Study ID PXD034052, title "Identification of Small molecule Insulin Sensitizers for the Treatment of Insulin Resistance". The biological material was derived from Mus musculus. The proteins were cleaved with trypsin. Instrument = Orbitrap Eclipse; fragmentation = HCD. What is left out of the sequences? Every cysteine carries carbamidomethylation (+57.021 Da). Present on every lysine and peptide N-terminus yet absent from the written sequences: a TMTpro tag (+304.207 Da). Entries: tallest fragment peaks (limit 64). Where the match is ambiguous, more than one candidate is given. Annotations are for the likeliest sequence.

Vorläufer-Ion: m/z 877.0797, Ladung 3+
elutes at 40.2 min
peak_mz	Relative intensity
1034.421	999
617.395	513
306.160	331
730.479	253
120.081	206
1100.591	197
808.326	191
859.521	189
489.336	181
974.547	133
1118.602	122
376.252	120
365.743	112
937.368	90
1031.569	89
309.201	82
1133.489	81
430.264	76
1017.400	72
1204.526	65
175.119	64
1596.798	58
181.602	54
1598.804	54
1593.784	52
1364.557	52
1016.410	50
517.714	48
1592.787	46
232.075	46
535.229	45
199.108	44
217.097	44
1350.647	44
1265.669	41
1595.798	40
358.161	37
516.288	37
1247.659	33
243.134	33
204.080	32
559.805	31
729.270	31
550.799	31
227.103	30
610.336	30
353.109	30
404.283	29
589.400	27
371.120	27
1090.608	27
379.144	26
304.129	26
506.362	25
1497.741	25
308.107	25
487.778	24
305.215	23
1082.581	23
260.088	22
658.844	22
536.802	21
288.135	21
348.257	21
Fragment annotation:
120.081	imm(F)
175.119	y1
199.108	internal PE-CO
204.080	internal CA-CO
227.103	internal PE
232.075	internal CA
243.134	internal LE
260.088	internal DGS
305.215	tag ion
306.160	y2
308.107	internal FC
348.257	a1
358.161	internal LED
376.252	b1
379.144	internal FCA
489.336	b2
517.714	y9++
535.229	y4
589.400	a3
617.395	b3
730.479	b4
808.326	y7
859.521	b5
937.368	y8
974.547	b6
1016.410	y9-H2O
1017.400	y9-NH3
1031.569	b7
1034.421	y9
1090.608	a8
1100.591	b8-H2O
1118.602	b8
1133.489	y10
1204.526	y11
1247.659	b9-H2O
1265.669	b9
1364.557	y12
1595.798	b12
1596.798	b12 isotope
Hits:
1. ALQLEDGSFCAVPEGSENDMR	near certain
Modified residues: only the fixed ones
Molecular formula: C103[13C]7H174N28[15N]2O40S2
Monoisotopic mass: 2628.2121 Da
Mass error: +2.0 ppm
Explained intensity: 82%
Bond coverage: 17 of 20
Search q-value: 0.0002
Organism: Mus musculus
Order not fixed by the main ion series: G15-E17, N18-D19